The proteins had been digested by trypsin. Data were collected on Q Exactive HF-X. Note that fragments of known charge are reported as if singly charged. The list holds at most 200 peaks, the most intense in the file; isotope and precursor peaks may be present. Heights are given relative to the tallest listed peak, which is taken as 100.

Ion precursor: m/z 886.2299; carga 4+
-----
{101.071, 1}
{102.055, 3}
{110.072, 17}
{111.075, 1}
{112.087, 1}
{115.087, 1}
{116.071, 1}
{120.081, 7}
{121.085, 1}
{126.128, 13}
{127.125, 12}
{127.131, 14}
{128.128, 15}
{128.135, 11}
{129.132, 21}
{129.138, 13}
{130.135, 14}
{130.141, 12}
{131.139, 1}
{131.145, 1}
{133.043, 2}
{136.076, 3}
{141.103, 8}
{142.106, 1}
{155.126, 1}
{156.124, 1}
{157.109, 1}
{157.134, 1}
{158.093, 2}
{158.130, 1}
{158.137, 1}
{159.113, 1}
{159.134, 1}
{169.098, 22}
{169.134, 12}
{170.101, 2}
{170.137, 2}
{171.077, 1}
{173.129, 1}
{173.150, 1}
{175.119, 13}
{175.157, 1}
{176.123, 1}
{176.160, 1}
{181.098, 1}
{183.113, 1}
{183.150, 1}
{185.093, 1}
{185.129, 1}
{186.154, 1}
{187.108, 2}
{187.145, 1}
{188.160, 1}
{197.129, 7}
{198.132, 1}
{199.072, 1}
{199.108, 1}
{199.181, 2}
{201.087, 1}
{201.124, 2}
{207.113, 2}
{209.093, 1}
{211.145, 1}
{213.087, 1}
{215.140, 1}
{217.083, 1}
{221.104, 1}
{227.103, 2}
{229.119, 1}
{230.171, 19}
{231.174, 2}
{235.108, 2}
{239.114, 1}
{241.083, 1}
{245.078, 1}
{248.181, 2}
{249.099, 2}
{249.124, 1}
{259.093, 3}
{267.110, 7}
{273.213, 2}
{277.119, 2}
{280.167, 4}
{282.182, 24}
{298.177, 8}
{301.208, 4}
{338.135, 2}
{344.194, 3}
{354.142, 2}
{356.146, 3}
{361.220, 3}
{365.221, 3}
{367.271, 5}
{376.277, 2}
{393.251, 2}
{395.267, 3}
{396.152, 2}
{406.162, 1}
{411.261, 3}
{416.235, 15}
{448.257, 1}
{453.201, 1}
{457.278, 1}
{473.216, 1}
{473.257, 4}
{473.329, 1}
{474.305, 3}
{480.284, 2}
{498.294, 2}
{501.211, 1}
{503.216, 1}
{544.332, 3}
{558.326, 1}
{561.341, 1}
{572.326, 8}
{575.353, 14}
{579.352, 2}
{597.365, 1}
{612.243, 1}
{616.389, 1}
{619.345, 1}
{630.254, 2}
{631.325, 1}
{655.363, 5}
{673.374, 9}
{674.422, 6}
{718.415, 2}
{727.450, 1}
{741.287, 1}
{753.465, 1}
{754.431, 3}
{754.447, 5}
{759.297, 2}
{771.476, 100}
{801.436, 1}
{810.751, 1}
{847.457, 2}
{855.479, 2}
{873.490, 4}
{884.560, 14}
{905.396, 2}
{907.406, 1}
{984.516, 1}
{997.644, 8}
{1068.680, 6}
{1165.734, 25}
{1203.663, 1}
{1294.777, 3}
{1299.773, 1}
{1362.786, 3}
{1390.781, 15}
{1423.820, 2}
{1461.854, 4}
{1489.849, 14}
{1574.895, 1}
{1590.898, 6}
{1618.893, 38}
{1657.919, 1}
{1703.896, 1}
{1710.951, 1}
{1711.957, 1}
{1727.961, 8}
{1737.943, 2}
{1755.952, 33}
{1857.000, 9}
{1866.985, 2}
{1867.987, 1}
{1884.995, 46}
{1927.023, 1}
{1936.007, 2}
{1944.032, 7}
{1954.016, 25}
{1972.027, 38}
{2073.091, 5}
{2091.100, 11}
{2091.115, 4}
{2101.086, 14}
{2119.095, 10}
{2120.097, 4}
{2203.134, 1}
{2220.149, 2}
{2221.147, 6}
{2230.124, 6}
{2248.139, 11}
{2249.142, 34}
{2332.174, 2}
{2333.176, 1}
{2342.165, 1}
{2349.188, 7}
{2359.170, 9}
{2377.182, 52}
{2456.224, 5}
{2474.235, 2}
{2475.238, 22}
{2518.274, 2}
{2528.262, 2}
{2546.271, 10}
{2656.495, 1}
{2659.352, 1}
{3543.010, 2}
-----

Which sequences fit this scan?
(+229.16)-ADGVTVTC(+57.02)K(+229.16)VEHESFEEPALIPVTLSVR (0.99)

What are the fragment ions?
y7 (771.476), b17 (2377.182), b13 (1884.995), b11 (1618.893), b14 (1972.027), b12 (1755.952), y11 (1165.734), b14-H2O (1954.016), internal PAL (282.182), internal PA (169.098), reporter (129.132), cleaved tag (230.171), imm H (110.072), b9 (1390.781), b2 (416.235), reporter (128.128), b10 (1489.849), reporter (127.131), b15-H2O (2101.086), reporter (130.135), y5 (575.353), y8 (884.560), reporter (126.128), y1 (175.119), reporter (129.138), reporter (127.125), reporter (130.141), internal PV-CO (169.134), a15 (2091.100), reporter (128.135), b16 (2248.139), b15 (2119.095), b5 (673.374), b17-H2O (2359.170), a13 (1857.000), y9 (997.644), internal PVT (298.177), a12 (1727.961), internal PA-CO (141.103), b4 (572.326), a14 (1944.032), imm F (120.081), a17 (2349.188), internal PV (197.129), internal EH (267.110), a16 13C (2221.147), b16-H2O (2230.124), y6 (674.422), a11 (1590.898), y10 (1068.680), y7-NH3 (754.447), b18-H2O (2456.224), b5-H2O (655.363), b15 13C (2120.097), a10 (1461.854), b7 (873.490), internal PVT-H2O (280.167), b1 (301.208), b3 (473.257), a9 (1362.786), y12 (1294.777), y4 (474.305), internal IPVT (411.261), y3-NH3 (344.194), imm E (102.055), internal PALI (395.267), y3 (361.220), a4 (544.332), internal EEP (356.146), b6-H2O (754.431), internal EE (259.093), a16 (2220.149), internal FE (277.119), internal SF-CO (207.113), y1-NH3 (158.093), a1 (273.213), internal PA 13C (170.101), b19-NH3 (2528.262), internal EH-H2O (249.099), internal EP (227.103), internal VTC(+57.02)K(+229.16) (718.415), internal EEP-H2O (338.135), internal VT (201.124), internal PVTLS (498.294), internal SV (187.108), b13-H2O (1866.985), cleaved tag 13C (231.174), y13 (1423.820), b18 (2474.235), internal HES (354.142), internal EHE (396.152), b7-H2O (855.479), internal SF (235.108), b12-H2O (1737.943), internal PV-CO 13C (170.137), imm C(cam) (133.043), internal EH-CO (239.114), internal TL (215.140), internal FEE (406.162), y7-H2O (753.465), internal TC(+57.02)K(+229.16) (619.345), internal FE-CO (249.124), y4-NH3 (457.278), imm H 13C (111.075), internal ES-H2O (199.072), y1 13C (176.123), internal SV-CO (159.113), internal EE-H2O (241.083), internal EP-H2O (209.093), internal IP (211.145), y5-NH3 (558.326), internal PV 13C (198.132), internal TL-CO (187.145), reporter (131.139), imm R-NH3 (112.087), internal AL-CO (157.134), internal VT-CO (173.129), internal ES (217.083), internal HESF (501.211), internal VT-H2O (183.113), internal AL (185.129), internal IP-CO (183.150), internal PA-CO 13C (142.106), internal FEEP (503.216), imm F 13C (121.085), internal PVTLSV (597.365), internal EP-CO (199.108), y1-H2O (157.109), b13-H2O 13C (1867.987), b11-NH3 2+ (801.436), reporter (131.145), y15 (1657.919), internal VE (229.119)

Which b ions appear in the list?
b1, b2, b3, b4, b5, b7, b9, b10, b11, b12, b13, b14, b15, b16, b17 and b18.

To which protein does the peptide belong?
Nectin-2 (NECTIN2, Q92692), residues 231 to 258.

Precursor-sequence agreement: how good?
The calculated m/z is 886.2299, so the error is 0.0 ppm.

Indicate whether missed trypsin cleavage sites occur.
The enzyme failed to cut after K9, giving a count of 1.